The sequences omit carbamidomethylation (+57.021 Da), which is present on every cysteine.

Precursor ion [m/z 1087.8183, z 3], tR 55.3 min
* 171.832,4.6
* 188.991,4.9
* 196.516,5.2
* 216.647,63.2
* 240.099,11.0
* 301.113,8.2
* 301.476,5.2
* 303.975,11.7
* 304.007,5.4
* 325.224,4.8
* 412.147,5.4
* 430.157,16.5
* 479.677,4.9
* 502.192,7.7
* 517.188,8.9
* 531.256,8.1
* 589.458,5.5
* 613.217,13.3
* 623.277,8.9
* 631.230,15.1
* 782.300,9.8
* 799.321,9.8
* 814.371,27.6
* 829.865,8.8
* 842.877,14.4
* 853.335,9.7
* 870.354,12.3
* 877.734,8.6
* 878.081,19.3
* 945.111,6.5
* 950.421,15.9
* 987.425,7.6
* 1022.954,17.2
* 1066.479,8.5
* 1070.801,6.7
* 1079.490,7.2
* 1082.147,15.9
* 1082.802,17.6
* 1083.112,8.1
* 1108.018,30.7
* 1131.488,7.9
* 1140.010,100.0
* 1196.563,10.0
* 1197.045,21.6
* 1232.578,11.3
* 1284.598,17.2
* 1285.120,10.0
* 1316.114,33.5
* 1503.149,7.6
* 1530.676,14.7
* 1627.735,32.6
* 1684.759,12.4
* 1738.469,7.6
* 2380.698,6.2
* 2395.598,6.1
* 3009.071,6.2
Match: [+42.0106]-SQGDSNPAAIPHAAEDIQGDDRWM[+15.9949]SQHNR (0.90)
Modified residues: acetylation on the N-terminus and oxidation on M24; Precursor mass error: +1.3 ppm; Matched intensity: 43%; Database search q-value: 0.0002; Measured neutral mass: 3260.433 Da; Residues the ladder does not order: S1-D4, P7-A8, P11-H12, A14-D16, I17-D20, R22-R29
Ions assigned: 1140.010 y19++, 1316.114 y23++, 1022.954 y17++, 430.157 b4, 1082.147 p-NH3+++, 631.230 b6, 613.217 b6-H2O, 870.354 b9, 240.099 b2-H2O, 1196.563 y20++, 782.300 b8-NH3, 799.321 b8, 853.335 b9-NH3, 517.188 b5, 623.277 y9++, 829.865 y13++, 1066.479 b21++, 301.113 internal-QGD, 1131.488 y19-NH3++, 987.425 y16++, 412.147 b4-H2O

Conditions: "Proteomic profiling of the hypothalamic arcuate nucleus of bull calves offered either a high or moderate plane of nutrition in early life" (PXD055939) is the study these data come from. Sampled organism(s): Bos taurus. Experimental condition: material: hypothalamic arcuate nucleus. The peptides result from digestion with trypsin. Instrument: Q Exactive HF, HCD.